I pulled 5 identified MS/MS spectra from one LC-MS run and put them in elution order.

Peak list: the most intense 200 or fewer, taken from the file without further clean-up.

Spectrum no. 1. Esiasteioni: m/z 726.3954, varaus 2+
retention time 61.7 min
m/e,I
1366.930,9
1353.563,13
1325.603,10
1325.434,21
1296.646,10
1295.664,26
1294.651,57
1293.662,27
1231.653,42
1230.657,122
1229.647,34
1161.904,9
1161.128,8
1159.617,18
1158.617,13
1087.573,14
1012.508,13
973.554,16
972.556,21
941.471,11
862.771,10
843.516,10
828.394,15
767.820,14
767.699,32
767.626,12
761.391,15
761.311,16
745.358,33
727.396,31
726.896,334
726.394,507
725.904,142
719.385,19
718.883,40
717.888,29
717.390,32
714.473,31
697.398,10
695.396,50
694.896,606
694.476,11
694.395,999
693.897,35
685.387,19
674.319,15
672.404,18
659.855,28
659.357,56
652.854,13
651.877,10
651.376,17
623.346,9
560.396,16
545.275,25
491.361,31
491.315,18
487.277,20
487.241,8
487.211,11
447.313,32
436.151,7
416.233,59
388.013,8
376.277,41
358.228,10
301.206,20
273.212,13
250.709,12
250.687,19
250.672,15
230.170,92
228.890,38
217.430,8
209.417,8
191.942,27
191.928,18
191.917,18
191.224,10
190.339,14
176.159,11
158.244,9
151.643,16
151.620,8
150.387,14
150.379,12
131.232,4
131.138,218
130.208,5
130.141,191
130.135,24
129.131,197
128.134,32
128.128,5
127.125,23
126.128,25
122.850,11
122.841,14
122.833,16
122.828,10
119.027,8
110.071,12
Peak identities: [(376.277, "y1"), (447.313, "y2"), (560.396, "y3"), (301.206, "b1"), (416.233, "b2"), (545.275, "b3"), (674.319, "b4"), (745.358, "b5"), (714.473, "y5-CH4SO"), (843.516, "y6-CH4SO"), (972.556, "y7-CH4SO"), (828.394, "b6-CH4SO"), (941.471, "b7-CH4SO"), (1012.508, "b8-CH4SO"), (273.212, "a1"), (694.395, "precursor-CH4SO²⁺"), (717.390, "precursor-H2O²⁺"), (726.394, "precursor²⁺"), (230.170, "cleaved tag"), (126.128, "reporter"), (127.125, "reporter"), (128.128, "reporter"), (128.134, "reporter"), (129.131, "reporter"), (130.135, "reporter"), (130.141, "reporter"), (131.138, "reporter"), (694.896, "precursor-CH4SO²⁺ M+1"), (695.396, "precursor-CH4SO²⁺ M+2"), (717.888, "precursor-H2O²⁺ M+1"), (726.896, "precursor²⁺ M+1"), (727.396, "precursor²⁺ M+2"), (973.554, "y7-CH4SO M+1")]
Best candidate: [+229.1629]-ADEEAM[+15.9949]LAK[+229.1629]
ID confidence: 90%
Matched intensity: 73%
Organism: Lacticaseibacillus rhamnosus
Observed mass: 1450.776 Da

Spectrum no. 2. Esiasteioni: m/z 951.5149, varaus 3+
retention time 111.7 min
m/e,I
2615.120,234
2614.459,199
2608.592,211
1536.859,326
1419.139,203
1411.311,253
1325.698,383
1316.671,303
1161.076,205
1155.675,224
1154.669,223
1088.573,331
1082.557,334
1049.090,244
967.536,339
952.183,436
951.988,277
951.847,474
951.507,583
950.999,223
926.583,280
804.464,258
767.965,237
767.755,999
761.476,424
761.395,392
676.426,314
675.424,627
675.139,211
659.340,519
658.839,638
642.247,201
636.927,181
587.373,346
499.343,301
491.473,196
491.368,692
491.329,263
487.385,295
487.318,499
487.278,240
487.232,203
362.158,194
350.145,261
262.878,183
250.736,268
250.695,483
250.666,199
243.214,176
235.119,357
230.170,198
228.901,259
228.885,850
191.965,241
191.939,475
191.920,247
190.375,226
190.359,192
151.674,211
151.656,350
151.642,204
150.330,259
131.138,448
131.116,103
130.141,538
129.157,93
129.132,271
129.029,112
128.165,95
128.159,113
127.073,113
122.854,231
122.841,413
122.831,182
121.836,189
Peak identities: [(675.424, "y4"), (804.464, "y5"), (967.536, "y6"), (1082.557, "y7"), (1316.671, "y9"), (658.839, "y9²⁺"), (499.343, "b3"), (926.583, "b7"), (1154.669, "b9"), (1536.859, "b13"), (951.507, "precursor³⁺"), (230.170, "cleaved tag"), (129.132, "reporter"), (130.141, "reporter"), (131.138, "reporter"), (659.340, "y9²⁺ M+1"), (676.426, "y4 M+1"), (951.847, "precursor³⁺ M+1"), (952.183, "precursor³⁺ M+2"), (1155.675, "b9 M+1")]
Best candidate: [+229.1629]-VAVQSVINNPAVDPHDYEPTTK[+229.1629]
ID confidence: 90%
Matched intensity: 33%
Observed mass: 2851.523 Da

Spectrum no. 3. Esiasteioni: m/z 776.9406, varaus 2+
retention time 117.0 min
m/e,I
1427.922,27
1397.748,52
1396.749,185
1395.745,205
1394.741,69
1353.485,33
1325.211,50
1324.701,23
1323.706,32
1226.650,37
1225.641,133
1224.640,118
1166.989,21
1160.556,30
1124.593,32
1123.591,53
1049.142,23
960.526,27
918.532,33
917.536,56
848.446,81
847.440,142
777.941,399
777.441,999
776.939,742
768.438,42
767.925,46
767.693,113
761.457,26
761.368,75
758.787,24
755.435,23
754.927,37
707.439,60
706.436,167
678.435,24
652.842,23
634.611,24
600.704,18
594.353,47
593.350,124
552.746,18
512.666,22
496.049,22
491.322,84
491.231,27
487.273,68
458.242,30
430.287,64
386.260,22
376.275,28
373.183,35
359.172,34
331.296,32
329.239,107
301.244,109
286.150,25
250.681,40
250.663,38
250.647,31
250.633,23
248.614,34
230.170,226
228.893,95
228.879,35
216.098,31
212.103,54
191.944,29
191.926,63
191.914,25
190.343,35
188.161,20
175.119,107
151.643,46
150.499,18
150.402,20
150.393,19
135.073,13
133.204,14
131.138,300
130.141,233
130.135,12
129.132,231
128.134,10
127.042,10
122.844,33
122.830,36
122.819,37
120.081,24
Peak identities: [(175.119, "y1"), (847.440, "y7"), (960.526, "y8"), (1123.591, "y9"), (1224.640, "y10"), (329.239, "b1"), (430.287, "b2"), (593.350, "b3"), (706.436, "b4"), (917.536, "b6"), (286.150, "y2-NH3"), (373.183, "y3-NH3"), (301.244, "a1"), (678.435, "a4"), (776.939, "precursor²⁺"), (359.172, "internal PNF"), (458.242, "internal PNFV"), (120.081, "immonium F"), (230.170, "cleaved tag"), (128.134, "reporter"), (129.132, "reporter"), (130.135, "reporter"), (130.141, "reporter"), (131.138, "reporter"), (594.353, "b3 M+1"), (707.439, "b4 M+1"), (777.441, "precursor²⁺ M+1"), (777.941, "precursor²⁺ M+2"), (848.446, "y7 M+1"), (918.532, "b6 M+1"), (1124.593, "y9 M+1"), (1225.641, "y10 M+1"), (1226.650, "y10 M+2")]
Best candidate: [+229.1629]-VTYIPNFVSQR
ID confidence: 99%
Matched intensity: 67%
Observed mass: 1551.867 Da

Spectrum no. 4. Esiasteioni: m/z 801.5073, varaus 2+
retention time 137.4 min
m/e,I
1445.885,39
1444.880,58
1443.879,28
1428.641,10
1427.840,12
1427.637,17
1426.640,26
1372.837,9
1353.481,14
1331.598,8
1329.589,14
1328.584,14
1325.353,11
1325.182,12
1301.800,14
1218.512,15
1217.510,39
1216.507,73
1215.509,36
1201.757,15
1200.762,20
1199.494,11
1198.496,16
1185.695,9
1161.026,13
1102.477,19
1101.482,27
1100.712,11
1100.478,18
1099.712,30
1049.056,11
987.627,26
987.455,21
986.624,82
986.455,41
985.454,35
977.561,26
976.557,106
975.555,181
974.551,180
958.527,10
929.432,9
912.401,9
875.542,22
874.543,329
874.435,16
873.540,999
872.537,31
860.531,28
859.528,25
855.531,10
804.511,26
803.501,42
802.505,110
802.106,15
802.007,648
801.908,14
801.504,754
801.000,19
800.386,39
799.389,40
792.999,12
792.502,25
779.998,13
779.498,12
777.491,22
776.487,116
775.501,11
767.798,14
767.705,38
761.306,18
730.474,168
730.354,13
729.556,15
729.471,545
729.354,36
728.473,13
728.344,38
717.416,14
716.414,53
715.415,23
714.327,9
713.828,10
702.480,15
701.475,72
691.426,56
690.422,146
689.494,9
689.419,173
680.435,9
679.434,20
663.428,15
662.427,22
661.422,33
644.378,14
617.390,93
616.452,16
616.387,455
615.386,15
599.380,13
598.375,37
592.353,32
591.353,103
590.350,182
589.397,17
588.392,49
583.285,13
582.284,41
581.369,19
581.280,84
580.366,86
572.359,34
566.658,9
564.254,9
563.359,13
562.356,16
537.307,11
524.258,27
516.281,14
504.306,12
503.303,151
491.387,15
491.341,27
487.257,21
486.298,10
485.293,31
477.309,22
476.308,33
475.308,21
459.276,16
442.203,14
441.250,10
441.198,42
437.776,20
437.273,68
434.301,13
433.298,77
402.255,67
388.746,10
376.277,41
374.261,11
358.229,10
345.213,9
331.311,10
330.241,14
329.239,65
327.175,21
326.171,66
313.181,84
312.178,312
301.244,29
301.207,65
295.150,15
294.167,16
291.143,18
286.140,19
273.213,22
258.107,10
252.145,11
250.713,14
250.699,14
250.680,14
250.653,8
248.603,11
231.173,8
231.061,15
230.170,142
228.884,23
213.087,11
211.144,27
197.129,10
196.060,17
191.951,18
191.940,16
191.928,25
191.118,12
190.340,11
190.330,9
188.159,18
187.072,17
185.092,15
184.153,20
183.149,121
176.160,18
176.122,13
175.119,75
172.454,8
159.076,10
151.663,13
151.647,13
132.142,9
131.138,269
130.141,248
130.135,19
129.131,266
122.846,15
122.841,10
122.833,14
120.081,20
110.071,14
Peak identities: [(376.277, "y1"), (433.298, "y2"), (580.366, "y3"), (679.434, "y4"), (776.487, "y5"), (388.746, "y5²⁺"), (873.540, "y6"), (437.273, "y6²⁺"), (986.624, "y7"), (1099.712, "y8"), (1200.762, "y9"), (1301.800, "y10"), (301.207, "b1"), (402.255, "b2"), (503.303, "b3"), (616.387, "b4"), (729.471, "b5"), (562.356, "y3-H2O"), (661.422, "y4-H2O"), (485.293, "b3-H2O"), (598.375, "b4-H2O"), (273.213, "a1"), (374.261, "a2"), (475.308, "a3"), (588.392, "a4"), (701.475, "a5"), (792.502, "precursor-H2O²⁺"), (801.504, "precursor²⁺"), (183.149, "internal IP-CO"), (197.129, "internal PV"), (211.144, "internal IP"), (441.250, "internal PPVF"), (120.081, "immonium F"), (230.170, "cleaved tag"), (129.131, "reporter"), (130.135, "reporter"), (130.141, "reporter"), (131.138, "reporter"), (132.142, "reporter M+1"), (184.153, "internal IP-CO M+1"), (231.173, "cleaved tag M+1"), (434.301, "y2 M+1"), (437.776, "y6²⁺ M+1"), (486.298, "b3-H2O M+1"), (504.306, "b3 M+1"), (581.369, "y3 M+1"), (589.397, "a4 M+1"), (599.380, "b4-H2O M+1"), (617.390, "b4 M+1"), (662.427, "y4-H2O M+1"), (663.428, "y4-H2O M+2"), (680.435, "y4 M+1"), (702.480, "a5 M+1"), (730.474, "b5 M+1"), (777.491, "y5 M+1"), (792.999, "precursor-H2O²⁺ M+1"), (802.007, "precursor²⁺ M+1"), (874.543, "y6 M+1"), (875.542, "y6 M+2"), (987.627, "y7 M+1"), (1100.712, "y8 M+1"), (1201.757, "y9 M+1")]
Best candidate: [+229.1629]-ATTLIPPVFGK[+229.1629]
ID confidence: 99%
Matched intensity: 61%
Observed mass: 1601.000 Da
Further peaks fit a co-eluting peptide: [+229.1629]-VFNVLGDPIDDGEAFGPDHR, 3+, precursor 800.40. Ions: y1 175.119, y2 312.178, b2 476.308, y4 524.258, y5 581.280, b3 590.350, b4 689.419, y6 728.344, y7 799.389, b5 802.505, b6 859.528, b7 974.551, y9 985.454, y10 1100.478, y11 1215.509, y12 1328.584

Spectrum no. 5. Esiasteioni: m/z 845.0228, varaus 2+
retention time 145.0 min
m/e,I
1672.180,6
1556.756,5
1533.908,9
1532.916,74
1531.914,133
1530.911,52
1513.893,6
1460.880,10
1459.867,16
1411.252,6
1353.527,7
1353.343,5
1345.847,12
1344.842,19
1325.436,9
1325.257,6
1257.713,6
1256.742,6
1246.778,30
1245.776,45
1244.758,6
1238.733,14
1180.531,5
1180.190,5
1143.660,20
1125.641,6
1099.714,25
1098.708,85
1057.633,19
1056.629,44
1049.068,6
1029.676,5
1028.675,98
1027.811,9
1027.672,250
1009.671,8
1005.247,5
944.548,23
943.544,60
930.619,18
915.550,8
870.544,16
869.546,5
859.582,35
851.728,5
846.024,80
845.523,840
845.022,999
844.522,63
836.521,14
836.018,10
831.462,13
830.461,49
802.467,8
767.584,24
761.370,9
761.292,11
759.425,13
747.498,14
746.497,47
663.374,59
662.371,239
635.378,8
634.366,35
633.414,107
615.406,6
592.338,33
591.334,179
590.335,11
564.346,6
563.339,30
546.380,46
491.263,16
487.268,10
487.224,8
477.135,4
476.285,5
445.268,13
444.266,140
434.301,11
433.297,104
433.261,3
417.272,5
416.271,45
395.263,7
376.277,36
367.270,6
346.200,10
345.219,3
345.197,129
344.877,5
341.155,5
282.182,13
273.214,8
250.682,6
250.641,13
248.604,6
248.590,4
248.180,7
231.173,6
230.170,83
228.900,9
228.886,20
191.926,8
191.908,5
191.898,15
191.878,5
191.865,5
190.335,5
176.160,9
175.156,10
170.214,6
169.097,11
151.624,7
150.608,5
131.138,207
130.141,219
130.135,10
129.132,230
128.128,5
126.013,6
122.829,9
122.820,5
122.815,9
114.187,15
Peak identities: [(376.277, "y1"), (433.297, "y2"), (546.380, "y3"), (633.414, "y4"), (746.497, "y5"), (859.582, "y6"), (930.619, "y7"), (1027.672, "y8"), (1098.708, "y9"), (1245.776, "y10"), (1344.842, "y11"), (345.197, "b1"), (444.266, "b2"), (591.334, "b3"), (662.371, "b4"), (759.425, "b5"), (830.461, "b6"), (943.544, "b7"), (1056.629, "b8"), (1143.660, "b9"), (1256.742, "b10"), (615.406, "y4-H2O"), (1125.641, "b9-H2O"), (1238.733, "b10-H2O"), (416.271, "a2"), (563.339, "a3"), (802.467, "a6"), (915.550, "a7"), (836.018, "precursor-H2O²⁺"), (845.022, "precursor²⁺"), (169.097, "internal AP"), (282.182, "internal PAL"), (395.263, "internal PALI"), (230.170, "cleaved tag"), (128.128, "reporter"), (129.132, "reporter"), (130.135, "reporter"), (130.141, "reporter"), (131.138, "reporter"), (231.173, "cleaved tag M+1"), (346.200, "b1 M+1"), (417.272, "a2 M+1"), (434.301, "y2 M+1"), (445.268, "b2 M+1"), (564.346, "a3 M+1"), (592.338, "b3 M+1"), (663.374, "b4 M+1"), (747.498, "y5 M+1"), (831.462, "b6 M+1"), (836.521, "precursor-H2O²⁺ M+1"), (845.523, "precursor²⁺ M+1"), (846.024, "precursor²⁺ M+2"), (944.548, "b7 M+1"), (1028.675, "y8 M+1"), (1029.676, "y8 M+2"), (1057.633, "b8 M+1"), (1099.714, "y9 M+1"), (1246.778, "y10 M+1"), (1345.847, "y11 M+1")]
Best candidate: [+229.1629]-DVFAPALISLGK[+229.1629]
ID confidence: 99%
Matched intensity: 85%
Observed mass: 1688.031 Da

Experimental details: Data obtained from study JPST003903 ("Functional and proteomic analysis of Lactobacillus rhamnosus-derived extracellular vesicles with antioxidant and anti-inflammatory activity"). Source species: Lacticaseibacillus rhamnosus. The study compares the proteomes of naturally secreted extracellular vesicles (EVs) and artificially generated cell-derived vesicles (CDVs) from a water kefir isolate of Lactobacillus rhamnosus. The vesicle types were also compared in antioxidant and anti-inflammatory cell assays. Six samples were TMT 6-plex labelled and pooled into one LC-MS/MS run. The sample: strain: BS-Pro-8 (KCTC 15876BP); material: bacterial vesicles (extracellular vesicles and cell-derived vesicles, pooled); method: TMT 6-plex, nano-LC C18, Orbitrap Exploris 480; tmt channels: extracellular vesicles and cell-derived vesicles. Proteins were proteolysed with trypsin. Fragmentation type: HCD.